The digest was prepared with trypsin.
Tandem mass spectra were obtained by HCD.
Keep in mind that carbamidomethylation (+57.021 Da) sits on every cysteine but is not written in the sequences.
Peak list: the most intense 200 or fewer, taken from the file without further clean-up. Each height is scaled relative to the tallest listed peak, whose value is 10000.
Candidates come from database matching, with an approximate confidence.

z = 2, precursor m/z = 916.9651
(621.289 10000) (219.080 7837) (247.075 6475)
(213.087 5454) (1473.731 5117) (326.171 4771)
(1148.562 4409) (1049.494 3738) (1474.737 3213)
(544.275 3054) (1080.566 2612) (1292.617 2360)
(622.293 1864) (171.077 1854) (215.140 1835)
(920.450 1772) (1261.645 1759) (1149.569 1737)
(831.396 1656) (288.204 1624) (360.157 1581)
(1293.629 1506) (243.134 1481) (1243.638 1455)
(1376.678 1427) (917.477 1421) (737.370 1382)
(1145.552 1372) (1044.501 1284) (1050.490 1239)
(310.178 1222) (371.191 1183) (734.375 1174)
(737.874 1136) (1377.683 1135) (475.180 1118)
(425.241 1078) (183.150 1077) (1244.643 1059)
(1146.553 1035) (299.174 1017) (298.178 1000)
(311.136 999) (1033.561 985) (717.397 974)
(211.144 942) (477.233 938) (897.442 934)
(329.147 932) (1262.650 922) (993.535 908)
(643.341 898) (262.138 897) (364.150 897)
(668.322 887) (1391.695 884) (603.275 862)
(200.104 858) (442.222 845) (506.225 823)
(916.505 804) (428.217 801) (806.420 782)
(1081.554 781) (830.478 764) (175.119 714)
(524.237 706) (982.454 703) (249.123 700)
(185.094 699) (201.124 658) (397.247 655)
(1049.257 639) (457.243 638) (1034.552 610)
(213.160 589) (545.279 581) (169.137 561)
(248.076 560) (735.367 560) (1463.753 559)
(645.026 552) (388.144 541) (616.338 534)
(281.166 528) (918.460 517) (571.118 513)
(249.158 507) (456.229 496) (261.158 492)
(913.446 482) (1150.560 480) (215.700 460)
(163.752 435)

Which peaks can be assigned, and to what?
y2 262.138, y4 524.237, y5 621.289, y6 734.375, y7 897.442, y8 1044.501, y9 1145.552, y10 1292.617, y11 1391.695, b2 243.134, b3 371.191, b4 442.222, y4-H2O 506.225, y5-H2O 603.275, b9-H2O 1081.554, a2 215.140, int(QAV) 299.174, int(EQA-H2O) 311.136, int(EQA) 329.147, int(EQAV) 428.217, int(PFDD) 475.180, y5 13C 622.293, y9 13C 1146.553, y10 13C 1293.629

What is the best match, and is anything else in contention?
IEQAVFTFYLPFDDK 0.99
Likely co-fragmented peptide: DMLPDIVENYVSFYK/2 at m/z 916.94, with b2 247.075, y2 310.178, b3 360.157, y3 457.243, y4 544.275, y5 643.341, y7 920.450, y8 1049.494, y9 1148.562, y10 1261.645, y11 1376.678, y12 1473.731